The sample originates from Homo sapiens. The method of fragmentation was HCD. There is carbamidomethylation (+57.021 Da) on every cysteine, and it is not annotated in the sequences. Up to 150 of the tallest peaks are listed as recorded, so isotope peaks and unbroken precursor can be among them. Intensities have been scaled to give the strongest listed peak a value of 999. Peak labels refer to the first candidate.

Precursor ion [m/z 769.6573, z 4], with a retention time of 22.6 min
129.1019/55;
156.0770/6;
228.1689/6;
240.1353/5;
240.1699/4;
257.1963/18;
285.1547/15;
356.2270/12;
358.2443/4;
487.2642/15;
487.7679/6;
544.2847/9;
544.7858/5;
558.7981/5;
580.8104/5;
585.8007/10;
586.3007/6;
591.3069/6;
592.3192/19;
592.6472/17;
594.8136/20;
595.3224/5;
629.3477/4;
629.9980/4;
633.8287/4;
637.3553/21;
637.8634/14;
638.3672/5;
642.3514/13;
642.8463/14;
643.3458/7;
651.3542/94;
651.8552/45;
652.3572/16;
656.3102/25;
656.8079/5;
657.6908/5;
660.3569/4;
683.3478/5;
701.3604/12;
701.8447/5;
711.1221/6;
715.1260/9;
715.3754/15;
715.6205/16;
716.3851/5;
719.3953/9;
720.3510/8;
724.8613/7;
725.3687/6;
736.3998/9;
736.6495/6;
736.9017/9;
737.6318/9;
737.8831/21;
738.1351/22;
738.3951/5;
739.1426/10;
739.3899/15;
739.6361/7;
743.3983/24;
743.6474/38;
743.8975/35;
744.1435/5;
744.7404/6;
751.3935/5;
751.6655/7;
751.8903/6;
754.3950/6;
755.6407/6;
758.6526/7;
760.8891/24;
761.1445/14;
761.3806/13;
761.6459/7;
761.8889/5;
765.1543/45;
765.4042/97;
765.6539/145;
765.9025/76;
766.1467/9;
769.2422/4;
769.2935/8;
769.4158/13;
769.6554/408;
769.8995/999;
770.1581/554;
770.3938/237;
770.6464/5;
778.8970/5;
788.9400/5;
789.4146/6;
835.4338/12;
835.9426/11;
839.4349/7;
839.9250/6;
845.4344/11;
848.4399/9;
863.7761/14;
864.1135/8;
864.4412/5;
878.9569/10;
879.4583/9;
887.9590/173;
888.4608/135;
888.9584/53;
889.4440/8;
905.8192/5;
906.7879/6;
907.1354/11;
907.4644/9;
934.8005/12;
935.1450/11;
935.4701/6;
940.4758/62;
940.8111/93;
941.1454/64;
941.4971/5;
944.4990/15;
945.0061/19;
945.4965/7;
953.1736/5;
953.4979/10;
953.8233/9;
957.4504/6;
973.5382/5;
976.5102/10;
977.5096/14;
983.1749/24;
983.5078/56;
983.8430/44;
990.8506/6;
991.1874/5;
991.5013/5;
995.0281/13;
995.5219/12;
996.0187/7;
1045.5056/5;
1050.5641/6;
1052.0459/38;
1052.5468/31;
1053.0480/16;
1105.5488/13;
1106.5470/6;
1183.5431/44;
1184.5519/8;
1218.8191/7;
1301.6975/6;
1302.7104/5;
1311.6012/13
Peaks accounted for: 591.3069 [y5] | 719.3953 [y6 +K] | 848.4399 [y7 +E] | 976.5102 [y8 +Q] | 1105.5488 [y9 +E] | 724.8613 [y12^2 +ETI] | 839.4349 [y14^2 +TK] | 887.9590 [y15^2 +P] | 592.3192 [y15^3] | 944.4990 [y16^2 +L] | 629.9980 [y16^3] | 995.0281 [y17^2 +T] | 1052.0459 [y18^2 +N] | 863.7761 [y22^3] | 906.7879 [y23^3 +E] | 940.4758 [y24^3 +T] | 983.1749 [y25^3 +K] | 737.6318 [y25^4] | 257.1963 [b2 +KK] | 129.1019 [b2^2] | 358.2443 [b3 +T] | 845.4344 [b7] | 973.5382 [b8 +K] | 487.2642 [b8^2] | 544.2847 [b9^2 +N] | 594.8136 [b10^2 +T] | 1301.6975 [b11 +L] | 651.3542 [b11^2] | 657.6908 [b17^3] | 1050.5641 [b18^2 +E] | 743.3983 [b19^3 +Q] | 953.1736 [b24^3] | 990.8506 [b25^3 +I] | 878.9569 [y15-H2O^2] | 240.1699 [b2-NH3] | 585.8007 [b10-H2O^2] | 642.3514 [b11-H2O^2] | 642.8463 [b11-NH3^2] | 977.5096 [b17-NH3^2] | 765.1543 [parent-H2O^4] | 765.4042 [parent-NH3^4] | 769.6554 [parent^4] | 487.7679 [b8^2+i] | 544.7858 [b9^2+i] | 586.3007 [b10-H2O^2+i] | 643.3458 [b11-NH3^2+i] | 651.8552 [b11^2+i] | 652.3572 [b11^2+2i] | 725.3687 [y12^2+i] | 737.8831 [y25^4+i] | 738.1351 [y25^4+2i] | 765.6539 [parent-NH3^4+i] | 765.9025 [parent-NH3^4+2i] | 766.1467 [parent-NH3^4+3i] | 769.8995 [parent^4+i] | 864.1135 [y22^3+i] | 864.4412 [y22^3+2i] | 879.4583 [y15-H2O^2+i] | 888.4608 [y15^2+i] | 888.9584 [y15^2+2i] | 940.8111 [y24^3+i] | 941.1454 [y24^3+2i] | 945.0061 [y16^2+i] | 983.5078 [y25^3+i] | 983.8430 [y25^3+2i] | 991.1874 [b25^3+i] | 995.5219 [y17^2+i] | 996.0187 [y17^2+2i] | 1052.5468 [y18^2+i] | 1053.0480 [y18^2+2i] | 1106.5470 [y9+i] | 1302.7104 [b11+i]
Putative peptide: KKTETQEKNTLPTKETIEQEKRSEIS
Confidence in the match: 99%
Monoisotopic mass: 3074.6095 Da
Precursor mass error: -3.1 ppm
Protein: Thymosin beta-10 (TMSB10, P63313)
Observed mass: 3074.600 Da
Residues the ladder does not order: T5-E7, T13-K14, E15-I17, R22-E24